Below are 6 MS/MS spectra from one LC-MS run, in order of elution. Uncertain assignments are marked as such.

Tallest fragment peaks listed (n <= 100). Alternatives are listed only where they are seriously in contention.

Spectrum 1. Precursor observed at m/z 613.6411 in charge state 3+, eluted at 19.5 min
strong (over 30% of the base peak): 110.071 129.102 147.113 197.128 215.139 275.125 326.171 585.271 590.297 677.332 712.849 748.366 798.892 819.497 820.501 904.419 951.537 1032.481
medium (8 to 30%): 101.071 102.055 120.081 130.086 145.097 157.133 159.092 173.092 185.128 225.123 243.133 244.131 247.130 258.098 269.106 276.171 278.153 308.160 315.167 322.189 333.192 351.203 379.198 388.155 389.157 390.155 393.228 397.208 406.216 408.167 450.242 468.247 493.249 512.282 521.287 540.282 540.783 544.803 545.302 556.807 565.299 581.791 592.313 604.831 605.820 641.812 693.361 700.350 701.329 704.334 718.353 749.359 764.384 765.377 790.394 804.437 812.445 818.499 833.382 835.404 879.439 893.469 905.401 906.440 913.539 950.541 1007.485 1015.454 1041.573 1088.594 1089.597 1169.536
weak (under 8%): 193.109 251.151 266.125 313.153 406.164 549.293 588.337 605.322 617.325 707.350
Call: ELTAAALHQADQPSGAMK
Estimated confidence: confident, 99%
Other candidates: nothing close
Annotated peaks: {"101.071": "immonium Q", "102.055": "a1", "110.071": "immonium H", "129.102": "y1-H2O", "130.086": "y1-NH3", "145.097": "int. TA-CO", "147.113": "y1", "157.133": "int. AL-CO", "173.092": "int. TA", "185.128": "int. AL", "215.139": "a2", "225.123": "b2-H2O", "243.133": "b2", "244.131": "int. TAA", "251.151": "int. LH", "266.125": "int. HQ", "278.153": "y2", "315.167": "int. TAAA", "322.189": "int. ALH", "326.171": "b3-H2O", "397.208": "b4-H2O", "406.216": "y4", "450.242": "int. ALHQ", "468.247": "b9++", "585.271": "y11++", "590.297": "y6", "641.812": "y12++", "677.332": "y13++", "700.350": "y7-H2O", "701.329": "y7-NH3", "704.334": "y14-NH3++", "712.849": "y14++", "718.353": "y7", "748.366": "y15++", "798.892": "y16++", "833.382": "y8", "904.419": "y9", "1015.454": "y10-NH3", "1032.481": "y10", "1169.536": "y11"}

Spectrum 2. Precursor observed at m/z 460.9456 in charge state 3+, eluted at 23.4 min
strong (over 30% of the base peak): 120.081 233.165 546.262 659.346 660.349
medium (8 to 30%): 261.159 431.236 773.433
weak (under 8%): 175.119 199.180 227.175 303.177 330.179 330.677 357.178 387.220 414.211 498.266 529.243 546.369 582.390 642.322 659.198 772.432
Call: LKGLAVISTPEPR
Estimated confidence: probable, 90%
Other candidates: nothing close
Annotated peaks: {"175.119": "y1", "233.165": "b5-H2O++", "498.266": "y4", "582.390": "b6"}
Likely interfering peptide: FLLDQGAR (2+, m/z 460.25): b2 261.159, y3 303.177, y4 431.236, y5 546.262, y6 659.346, y7 772.432

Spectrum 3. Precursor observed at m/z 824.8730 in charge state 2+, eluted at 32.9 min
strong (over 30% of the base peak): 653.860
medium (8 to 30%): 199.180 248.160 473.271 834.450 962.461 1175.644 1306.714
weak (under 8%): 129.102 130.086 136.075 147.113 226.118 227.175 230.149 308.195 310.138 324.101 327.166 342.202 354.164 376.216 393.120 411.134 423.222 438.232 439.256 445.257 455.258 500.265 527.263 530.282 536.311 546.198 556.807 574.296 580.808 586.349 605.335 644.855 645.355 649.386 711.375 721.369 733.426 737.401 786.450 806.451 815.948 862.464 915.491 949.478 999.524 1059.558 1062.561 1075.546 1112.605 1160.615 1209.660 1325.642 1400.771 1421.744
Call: YGCSYLPMDETLTR
Estimated confidence: probable, 90%
Other candidates: nothing close
Annotated peaks: {"136.075": "immonium Y", "324.101": "b3", "393.120": "b4-H2O", "411.134": "b4", "473.271": "y4-NH3", "962.461": "y8", "1075.546": "y9", "1325.642": "y11"}
Likely interfering peptide: LLDPPLHEFLPQTK (2+, m/z 824.46): y1 147.113, b2 227.175, y2 248.160, b3 342.202, y3 376.216, b4 439.256, b5 536.311, y6 733.426, b7 786.450, y7 862.464, b8 915.491, y8 999.524, b9 1062.561, y9 1112.605, b10 1175.644, y10 1209.660, y11 1306.714, y12 1421.744

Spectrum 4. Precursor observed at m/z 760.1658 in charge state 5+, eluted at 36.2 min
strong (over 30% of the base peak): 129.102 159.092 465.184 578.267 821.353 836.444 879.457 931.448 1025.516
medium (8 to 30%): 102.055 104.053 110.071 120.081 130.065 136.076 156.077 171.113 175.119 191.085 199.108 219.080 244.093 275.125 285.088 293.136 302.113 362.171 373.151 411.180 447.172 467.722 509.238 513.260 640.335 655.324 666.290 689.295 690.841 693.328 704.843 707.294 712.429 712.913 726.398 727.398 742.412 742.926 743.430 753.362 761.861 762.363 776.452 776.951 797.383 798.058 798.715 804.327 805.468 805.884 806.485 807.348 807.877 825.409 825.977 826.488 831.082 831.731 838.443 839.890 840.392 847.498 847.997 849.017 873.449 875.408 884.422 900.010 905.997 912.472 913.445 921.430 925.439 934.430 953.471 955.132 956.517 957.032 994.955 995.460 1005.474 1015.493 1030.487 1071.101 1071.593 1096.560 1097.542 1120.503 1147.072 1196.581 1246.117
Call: TPYFGVDKEGGTGVNSSAPIRNSGVWDALNELGDHH
Estimated confidence: probable, 90%
Other candidates: nothing close
Annotated peaks: {"102.055": "immonium E", "110.071": "immonium H", "120.081": "immonium F", "136.076": "immonium Y", "156.077": "y1", "159.092": "immonium W", "171.113": "a2", "199.108": "b2", "244.093": "int. NE", "275.125": "y2-H2O", "293.136": "y2", "302.113": "int. WD", "362.171": "b3", "373.151": "int. WDA", "411.180": "y7++", "447.172": "y4-H2O", "465.184": "y4", "467.722": "y8++", "509.238": "b4", "578.267": "y5", "689.295": "y6-H2O", "704.843": "b14++", "761.861": "b15++", "762.363": "b15++ iso1", "798.058": "b24+++", "804.327": "y7-NH3", "821.353": "y7", "831.082": "b25+++", "839.890": "b17-H2O++", "840.392": "b17-H2O++ iso1", "875.408": "b18-H2O++", "884.422": "b18++", "931.448": "b27+++", "934.430": "y8", "955.132": "b28+++", "1005.474": "y9", "1015.493": "y18++", "1120.503": "y10", "1196.581": "b24++", "1246.117": "b25++"}

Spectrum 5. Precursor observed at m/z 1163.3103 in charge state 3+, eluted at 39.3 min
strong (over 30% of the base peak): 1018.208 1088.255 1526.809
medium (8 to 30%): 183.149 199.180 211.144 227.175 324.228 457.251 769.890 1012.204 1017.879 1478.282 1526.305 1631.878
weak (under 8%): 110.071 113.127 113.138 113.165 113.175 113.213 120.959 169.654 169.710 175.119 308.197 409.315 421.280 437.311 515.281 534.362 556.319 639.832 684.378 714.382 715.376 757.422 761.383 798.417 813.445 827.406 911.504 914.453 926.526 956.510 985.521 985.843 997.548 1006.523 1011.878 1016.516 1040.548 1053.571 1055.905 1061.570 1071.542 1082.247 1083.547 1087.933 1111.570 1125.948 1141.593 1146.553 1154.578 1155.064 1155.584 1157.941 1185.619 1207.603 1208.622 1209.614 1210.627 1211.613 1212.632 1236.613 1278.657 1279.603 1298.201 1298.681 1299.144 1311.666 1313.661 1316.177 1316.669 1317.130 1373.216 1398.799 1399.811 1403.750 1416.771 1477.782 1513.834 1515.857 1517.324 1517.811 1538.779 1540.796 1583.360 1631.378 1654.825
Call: ILPLPPILPTRPILQGDDPYHTELNQVPANR
Estimated confidence: confident, 99%
Other candidates: nothing close
Annotated peaks: {"110.071": "immonium H", "175.119": "y1", "199.180": "a2", "227.175": "b2", "308.197": "int. PLP", "324.228": "b3", "409.315": "a4", "421.280": "int. LPLP", "437.311": "b4", "457.251": "y4", "534.362": "b5", "556.319": "y5", "639.832": "y11++", "684.378": "y6", "761.383": "y13-NH3++", "769.890": "y13++", "798.417": "y7", "827.406": "y14++", "911.504": "y8", "1040.548": "y9", "1141.593": "y10", "1278.657": "y11", "1316.177": "y23++", "1316.669": "y23++ iso1", "1477.782": "y26++", "1517.811": "y27-NH3++", "1526.305": "y27++", "1538.779": "y13", "1631.378": "y29++"}

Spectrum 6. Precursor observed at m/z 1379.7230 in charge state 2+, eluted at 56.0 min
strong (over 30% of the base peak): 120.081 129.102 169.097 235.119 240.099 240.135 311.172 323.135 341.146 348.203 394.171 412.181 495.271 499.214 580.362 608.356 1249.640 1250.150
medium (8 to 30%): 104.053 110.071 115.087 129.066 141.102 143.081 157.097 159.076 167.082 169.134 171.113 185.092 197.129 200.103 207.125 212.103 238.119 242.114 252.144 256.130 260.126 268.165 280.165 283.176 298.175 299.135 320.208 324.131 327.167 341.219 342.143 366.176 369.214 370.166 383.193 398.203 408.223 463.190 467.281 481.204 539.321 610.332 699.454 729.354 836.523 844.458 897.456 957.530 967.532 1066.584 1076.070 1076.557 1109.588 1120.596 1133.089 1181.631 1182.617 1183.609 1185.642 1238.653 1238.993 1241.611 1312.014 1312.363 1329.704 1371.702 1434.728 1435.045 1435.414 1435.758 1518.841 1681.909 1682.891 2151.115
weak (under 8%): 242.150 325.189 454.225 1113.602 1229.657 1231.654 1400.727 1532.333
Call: FLPHIPQEDYPAGALAAAFFIASGVR
Estimated confidence: possible, 60%
Other candidates: nothing close
Annotated peaks: {"110.071": "immonium H", "120.081": "immonium F", "495.271": "b4", "580.362": "a5", "608.356": "b5", "967.532": "y9", "1249.640": "y24++", "1250.150": "y24++ iso1", "1518.841": "y16", "1681.909": "y17", "2151.115": "y21"}

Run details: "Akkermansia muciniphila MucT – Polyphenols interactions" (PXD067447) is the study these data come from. The sample was taken from Akkermansia muciniphila ATCC BAA-835. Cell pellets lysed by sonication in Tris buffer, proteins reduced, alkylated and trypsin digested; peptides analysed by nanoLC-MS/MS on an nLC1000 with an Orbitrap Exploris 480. Recorded for this sample: strain: MucT (ATCC BAA-835); material: cells; medium: basal medium; treatment: vehicle control; time: 21 h. The proteins had been digested by trypsin. The peptide ions were fragmented by HCD; the mass spectrometer was Orbitrap Exploris 480.